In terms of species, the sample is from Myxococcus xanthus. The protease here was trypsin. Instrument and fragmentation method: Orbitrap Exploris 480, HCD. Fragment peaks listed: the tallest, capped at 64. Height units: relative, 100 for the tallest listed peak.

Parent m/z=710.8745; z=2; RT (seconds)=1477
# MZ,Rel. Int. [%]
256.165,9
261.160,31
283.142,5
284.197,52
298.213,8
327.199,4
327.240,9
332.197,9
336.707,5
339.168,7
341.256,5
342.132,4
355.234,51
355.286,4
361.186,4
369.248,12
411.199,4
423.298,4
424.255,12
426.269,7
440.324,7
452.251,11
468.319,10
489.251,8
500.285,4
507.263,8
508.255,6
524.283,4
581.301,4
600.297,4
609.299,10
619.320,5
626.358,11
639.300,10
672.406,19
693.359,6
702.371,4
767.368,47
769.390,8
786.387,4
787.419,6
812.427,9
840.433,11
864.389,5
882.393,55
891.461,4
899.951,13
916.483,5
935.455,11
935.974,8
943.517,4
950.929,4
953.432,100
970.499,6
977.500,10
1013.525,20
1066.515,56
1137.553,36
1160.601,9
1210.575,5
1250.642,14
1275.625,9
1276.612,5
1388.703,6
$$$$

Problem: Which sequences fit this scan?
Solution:
* AVLALADGTTFEGR (near certain, 99%)

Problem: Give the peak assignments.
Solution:
- 953.432: y(9)+
- 1066.515: y(10)+
- 882.393: y(8)+
- 284.197: b(3)+
- 355.234: b(4)+
- 767.368: y(7)+
- 1137.553: y(11)+
- 1250.642: y(12)+
- 369.248: internal-LALA
- 609.299: y(5)+
- 468.319: b(5)+
- 327.240: a(4)+
- 256.165: internal-ALA
- 298.213: internal-LAL
- 440.324: a(5)+
- 508.255: y(4)+
- 864.389: y(8)-H2O+
- 361.186: y(3)+
Probably co-isolated: FLAPANQIDFPEDPTAQKK, charge 3, m/z 710.70; its peaks: b(2)+ 261.160, b(3)+ 332.197, b(5)+ 500.285, y(6)+ 672.406, b(9)+ 970.499, y(9)+ 1013.525, y(10)+ 1160.601, y(11)+ 1275.625, y(12)+ 1388.703